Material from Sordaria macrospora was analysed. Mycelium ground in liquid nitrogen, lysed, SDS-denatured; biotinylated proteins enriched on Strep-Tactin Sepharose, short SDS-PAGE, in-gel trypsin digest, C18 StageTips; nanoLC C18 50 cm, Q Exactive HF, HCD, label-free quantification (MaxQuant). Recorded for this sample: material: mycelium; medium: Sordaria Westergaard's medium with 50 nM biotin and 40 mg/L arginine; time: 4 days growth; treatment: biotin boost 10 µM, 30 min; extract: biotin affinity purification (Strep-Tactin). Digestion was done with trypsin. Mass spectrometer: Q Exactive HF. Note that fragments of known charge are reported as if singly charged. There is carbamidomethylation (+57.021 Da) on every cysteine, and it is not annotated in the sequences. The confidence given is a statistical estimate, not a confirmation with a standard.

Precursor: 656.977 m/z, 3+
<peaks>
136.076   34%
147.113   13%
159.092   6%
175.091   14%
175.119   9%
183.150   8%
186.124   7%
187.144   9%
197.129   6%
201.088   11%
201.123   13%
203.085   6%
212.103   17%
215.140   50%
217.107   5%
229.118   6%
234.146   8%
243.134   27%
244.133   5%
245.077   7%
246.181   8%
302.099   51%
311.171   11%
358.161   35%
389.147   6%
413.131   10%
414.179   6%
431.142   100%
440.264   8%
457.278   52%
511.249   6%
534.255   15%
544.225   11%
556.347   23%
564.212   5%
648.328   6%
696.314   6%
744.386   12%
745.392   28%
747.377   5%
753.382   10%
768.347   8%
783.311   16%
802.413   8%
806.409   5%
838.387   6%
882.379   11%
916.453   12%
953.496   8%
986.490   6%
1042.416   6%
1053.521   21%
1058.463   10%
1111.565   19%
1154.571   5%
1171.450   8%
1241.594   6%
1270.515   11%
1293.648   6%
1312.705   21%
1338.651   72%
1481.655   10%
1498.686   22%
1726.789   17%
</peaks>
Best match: LEDLCPSTHNMDVPNVK (0.99)
Modified residues: only the fixed ones | Intensity explained: 40% | Bonds covered: 13 of 16 | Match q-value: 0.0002 | Neutral mass: 1967.909 Da | Order not fixed by the main ion series: L1-E2, M11-D12, P14-N15
Peak labels:
147.11	y1
246.18	y2
457.28	y4
556.35	y5
802.41	y7
916.45	y8
1053.52	y9
1154.57	y10
1241.59	y11
1338.65	y12
1498.69	y13
1726.79	y15
243.13	b2
358.16	b3
1481.66	y13-17
215.14	a2
311.17	int. VPN
389.15	int. DLC